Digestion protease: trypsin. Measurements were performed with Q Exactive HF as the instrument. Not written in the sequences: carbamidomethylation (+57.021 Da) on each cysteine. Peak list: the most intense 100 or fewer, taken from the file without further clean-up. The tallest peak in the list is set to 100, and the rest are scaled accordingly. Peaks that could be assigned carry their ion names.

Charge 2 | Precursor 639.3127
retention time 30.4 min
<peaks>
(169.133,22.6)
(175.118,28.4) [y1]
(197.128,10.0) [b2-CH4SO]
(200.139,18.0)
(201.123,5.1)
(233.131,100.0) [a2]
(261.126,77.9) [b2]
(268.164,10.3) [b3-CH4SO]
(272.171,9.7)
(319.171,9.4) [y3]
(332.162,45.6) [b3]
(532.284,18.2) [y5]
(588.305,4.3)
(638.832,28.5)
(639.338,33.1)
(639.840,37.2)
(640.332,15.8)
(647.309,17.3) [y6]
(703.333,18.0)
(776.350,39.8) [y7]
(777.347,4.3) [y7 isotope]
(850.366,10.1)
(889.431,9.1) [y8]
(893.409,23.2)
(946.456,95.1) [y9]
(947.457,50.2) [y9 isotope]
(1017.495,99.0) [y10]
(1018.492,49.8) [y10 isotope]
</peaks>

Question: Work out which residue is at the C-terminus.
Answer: Arginine, written R.

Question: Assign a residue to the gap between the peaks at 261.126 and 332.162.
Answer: The step is 71.036; alanine (A) has residue mass 71.037 and matches it.

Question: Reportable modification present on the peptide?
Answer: Yes, this peptide carries oxidation on M1.

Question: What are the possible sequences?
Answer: M[Oxidation]LAGLEDVNSGR (high, 99%)

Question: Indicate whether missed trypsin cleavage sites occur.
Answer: Zero missed sites.

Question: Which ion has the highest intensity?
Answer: mz=233.131; ion=a2; description=the first 2 residues (ML), charge 1+, minus CO